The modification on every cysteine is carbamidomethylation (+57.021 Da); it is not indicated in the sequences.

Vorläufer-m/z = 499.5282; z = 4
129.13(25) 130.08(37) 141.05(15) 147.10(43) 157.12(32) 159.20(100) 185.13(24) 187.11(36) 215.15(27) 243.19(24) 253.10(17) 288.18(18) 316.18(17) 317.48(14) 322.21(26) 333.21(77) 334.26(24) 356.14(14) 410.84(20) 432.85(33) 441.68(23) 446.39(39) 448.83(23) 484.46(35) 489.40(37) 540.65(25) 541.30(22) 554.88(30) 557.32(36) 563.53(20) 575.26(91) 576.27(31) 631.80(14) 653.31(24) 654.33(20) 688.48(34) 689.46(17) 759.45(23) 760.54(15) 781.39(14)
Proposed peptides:
* LAHDTDKTILQAIELWK | 99%
PTMs: none
Chemical formula: C91H147N23O27
Monoisotopic mass: 1994.0837 Da
Protein: Transaldolase (tal, A0QWX9)
Protein positions: 116-132
Observed mass: 1994.084 Da
Fragment matches: 129.13 -> y1-18, 147.10 -> y1, 157.12 -> a2, 159.20 -> immonium W, 185.13 -> b2, 288.18 -> y4^2+, 316.18 -> y2-17, 322.21 -> b3, 333.21 -> y2, 432.85 -> b8-18^2+, 441.68 -> b8^2+, 446.39 -> y3, 489.40 -> b9-18^2+, 554.88 -> b10^2+, 557.32 -> y9^2+, 575.26 -> y4, 576.27 -> y4 iso1, 653.31 -> b6, 688.48 -> y5, 689.46 -> y5 iso1, 759.45 -> y6, 781.39 -> b7

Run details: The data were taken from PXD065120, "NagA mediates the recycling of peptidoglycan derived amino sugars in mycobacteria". Species sampled: Mycolicibacterium smegmatis. Whole-cell proteomics of Mycobacterium smegmatis wild type and a nagA deletion mutant grown in 7H9 medium to mid-exponential phase. The study asks how loss of the GlcNAc-6-P deacetylase NagA changes cell wall related protein abundance. The digestion used trypsin. Spectra from Orbitrap Fusion. Expect fragment mass errors of up to 0.5 m/z.